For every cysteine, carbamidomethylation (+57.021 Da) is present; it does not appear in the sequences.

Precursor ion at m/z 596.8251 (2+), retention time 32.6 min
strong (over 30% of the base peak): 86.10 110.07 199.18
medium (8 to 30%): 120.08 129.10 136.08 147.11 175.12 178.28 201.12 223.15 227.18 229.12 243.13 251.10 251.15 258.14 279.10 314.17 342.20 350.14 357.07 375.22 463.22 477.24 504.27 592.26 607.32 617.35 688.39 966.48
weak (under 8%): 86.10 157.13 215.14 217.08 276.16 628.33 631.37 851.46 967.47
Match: LLDYALEVEK
Confidence: 0.99
Close rivals: none
Explained intensity: 71% | Backbone bonds with an ion: 8 of 9 | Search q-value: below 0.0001 | Protein's organism: Homo sapiens | Measured neutral mass: 1191.636 Da | Residues the ladder does not order: none
Matched peaks: imm(L/I) (86.10) | y1-H2O (129.10) | imm(Y) (136.08) | y1 (147.11) | a2 (199.18) | LD-CO internal (201.12) | LE-CO internal (215.14) | b2 (227.18) | LD internal (229.12) | LE internal (243.13) | DY-CO internal (251.10) | y2-H2O (258.14) | y2 (276.16) | DY internal (279.10) | ALE internal (314.17) | b3 (342.20) | DYA internal (350.14) | y3 (375.22) | LDYA internal (463.22) | YALE internal (477.24) | y4 (504.27) | y5 (617.35) | y6 (688.39) | y8 (966.48)

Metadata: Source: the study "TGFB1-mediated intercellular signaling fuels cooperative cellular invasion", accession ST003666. Source organism: Homo sapiens. Experimental condition: material: conditioned medium; strain: leader subpopulation. For digestion, trypsin was used. MS2 spectra: HCD, acquired on Thermo Orbitrap Fusion Lumos Tribrid.